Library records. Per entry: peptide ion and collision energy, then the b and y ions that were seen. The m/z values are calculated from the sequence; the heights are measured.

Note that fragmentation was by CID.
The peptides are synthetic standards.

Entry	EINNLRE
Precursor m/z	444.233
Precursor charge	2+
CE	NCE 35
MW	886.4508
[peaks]
(148.060,130) = y1;(243.134,80) = b2;(304.162,1000) = y2;(323.169,220) = y5++
(357.177,20) = b3;(370.706,50) = b6++;(379.711,20) = y6++;(417.246,380) = y3
(471.220,10) = b4;(531.289,220) = y4;(584.304,30) = b5;(645.331,350) = y5
(740.405,60) = b6
END

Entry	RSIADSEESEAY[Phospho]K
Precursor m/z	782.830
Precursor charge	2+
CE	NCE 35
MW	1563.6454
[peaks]
(244.140,20) = b2;(357.224,60) = b3;(390.142,300) = y2;(428.262,110) = b4
(444.707,40) = b8++;(461.180,330) = y3;(488.223,40) = b9++;(543.289,1000) = b5
(552.744,30) = b10++;(588.262,40) = b11++;(590.222,30) = y4;(630.321,60) = b6
(661.263,20) = y11++;(677.254,370) = y5;(704.779,10) = y12++;(709.777,20) = b12++
(759.363,270) = b7;(806.297,60) = y6;(888.406,450) = b8;(935.339,20) = y7
(975.438,140) = b9;(1022.371,780) = y8;(1104.480,520) = b10;(1137.398,100) = y9
(1175.517,470) = b11;(1208.435,90) = y10;(1321.520,70) = y11;(1408.552,40) = y12
(1418.547,210) = b12
END

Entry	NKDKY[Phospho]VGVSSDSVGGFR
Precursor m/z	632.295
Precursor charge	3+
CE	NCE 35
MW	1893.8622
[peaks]
(218.619,20) = y4++;(243.145,40) = b2;(243.637,30) = b4++;(322.187,70) = y2
(358.172,50) = b3;(365.152,60) = b5++;(369.182,10) = y7++;(379.209,170) = y3
(412.698,30) = y8++;(414.686,70) = b6++;(436.230,980) = y4;(443.197,160) = b7++
(456.215,110) = y9++;(486.267,110) = b4;(492.731,1000) = b8++;(505.749,50) = y10++
(534.259,60) = y11++;(535.299,310) = y5;(536.247,720) = b9++;(579.763,300) = b10++
(583.794,90) = y12++;(622.331,940) = y6;(637.277,30) = b11++;(680.793,350) = b12++
(705.308,30) = y13++;(729.297,40) = b5;(730.327,700) = b13++;(737.358,500) = y7
(758.838,340) = b14++;(769.356,80) = y14++;(787.348,90) = b15++;(824.390,640) = y8
(826.869,210) = y15++;(828.365,140) = b6;(860.883,170) = b16++;(885.387,140) = b7
(890.917,20) = y16++;(911.422,740) = y9;(984.455,250) = b8;(1010.490,50) = y10
(1067.512,80) = y11;(1071.487,20) = b9;(1166.580,20) = y12
END

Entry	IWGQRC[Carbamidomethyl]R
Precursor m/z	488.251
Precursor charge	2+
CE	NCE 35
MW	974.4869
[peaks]
(175.119,179) = y1;(300.171,487) = b2;(310.158,51) = y4++;(321.180,51) = b5++
(335.150,282) = y2;(338.669,359) = y5++;(357.192,51) = b3;(401.195,128) = b6++
(431.709,1000) = y6++;(641.352,205) = b5;(676.331,436) = y5;(801.382,205) = b6
END

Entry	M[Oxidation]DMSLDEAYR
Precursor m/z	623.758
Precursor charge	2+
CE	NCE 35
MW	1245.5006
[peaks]
(263.070,300) = b2;(338.182,160) = y2;(394.110,380) = b3;(409.219,170) = y3
(427.206,20) = y7++;(481.142,150) = b4;(492.726,60) = y8++;(538.262,220) = y4
(550.240,40) = y9++;(594.226,190) = b5;(653.289,550) = y5;(709.253,90) = b6
(766.373,460) = y6;(838.296,60) = b7;(853.405,1000) = y7;(909.333,70) = b8
(984.445,340) = y8;(1072.396,60) = b9;(1099.472,80) = y9
END

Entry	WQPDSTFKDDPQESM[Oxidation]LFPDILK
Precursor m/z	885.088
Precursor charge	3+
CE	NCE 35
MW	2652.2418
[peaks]
(315.145,50) = b2;(585.361,40) = y5;(717.371,60) = y12++;(732.429,30) = y6
(787.842,10) = b13++;(845.513,20) = y7;(961.417,20) = b16++;(1034.952,30) = b17++
(1064.019,30) = y18++;(1079.581,20) = y9;(1170.059,1000) = y20++;(1220.522,20) = b10
(1433.734,10) = y12
END

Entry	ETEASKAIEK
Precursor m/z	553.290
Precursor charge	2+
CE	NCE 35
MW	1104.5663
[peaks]
(276.155,200) = y2;(373.724,200) = y7++;(438.245,400) = y8++;(460.277,400) = y4
(488.769,1000) = y9++;(518.209,200) = b5;(588.372,400) = y5;(675.404,800) = y6
(746.441,800) = y7;(875.483,400) = y8;(959.468,400) = b9
END

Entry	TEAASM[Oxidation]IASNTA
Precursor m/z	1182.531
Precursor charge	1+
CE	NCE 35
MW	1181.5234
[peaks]
(576.299,40) = y6;(607.239,30) = b6;(720.323,230) = b7;(723.334,30) = y7
(791.360,290) = b8;(810.366,50) = y8;(878.392,160) = b9;(881.403,30) = y9
(992.435,300) = b10;(1093.483,1000) = b11
END

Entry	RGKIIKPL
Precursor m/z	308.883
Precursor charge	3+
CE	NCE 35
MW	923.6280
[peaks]
(132.102,40) = y1;(171.616,10) = b3++;(214.130,740) = b2;(228.158,450) = b4++
(229.155,400) = y2;(235.670,120) = y4++;(284.700,110) = b5++;(292.213,950) = y5++
(342.225,1000) = b3;(348.748,290) = b6++;(356.260,260) = y6++;(357.250,340) = y3
(397.274,300) = b7++;(455.309,70) = b4;(470.334,570) = y4;(568.393,30) = b5
(583.418,40) = y5
END

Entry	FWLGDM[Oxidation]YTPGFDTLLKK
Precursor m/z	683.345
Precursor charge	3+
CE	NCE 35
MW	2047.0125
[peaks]
(334.155,160) = b2;(447.239,30) = b3;(509.800,50) = y9++;(560.324,10) = y10++
(602.424,10) = y5;(715.373,30) = y12++;(772.887,30) = y13++;(801.398,440) = y14++
(857.940,1000) = y15++;(951.461,40) = b16++;(1018.593,30) = y9
END

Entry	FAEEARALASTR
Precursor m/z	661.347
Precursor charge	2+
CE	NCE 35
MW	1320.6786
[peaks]
(219.113,110) = b2;(276.167,40) = y2;(348.155,60) = b3;(363.199,170) = y3
(387.733,20) = y7++;(423.251,1000) = y8++;(434.236,340) = y4;(444.732,10) = b8++
(477.198,50) = b4;(480.251,30) = b9++;(487.773,740) = y9++;(523.767,150) = b10++
(547.320,340) = y5;(548.235,80) = b5;(552.294,170) = y10++;(574.291,120) = b11++
(587.812,60) = y11++;(618.357,780) = y6;(704.336,240) = b6;(775.373,80) = b7
(845.495,30) = y8;(888.457,300) = b8;(959.495,330) = b9;(1046.526,260) = b10
(1103.580,100) = y10;(1147.574,270) = b11
END

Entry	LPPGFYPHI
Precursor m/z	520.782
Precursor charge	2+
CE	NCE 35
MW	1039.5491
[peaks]
(211.144,220) = b2;(269.161,10) = y2;(308.197,10) = b3;(366.214,30) = y3
(415.713,370) = y7++;(455.235,120) = b8++;(464.240,1000) = y8++;(512.287,70) = b5
(529.277,10) = y4;(675.350,20) = b6;(676.345,20) = y5;(733.367,40) = y6
(830.420,930) = y7;(909.462,40) = b8
END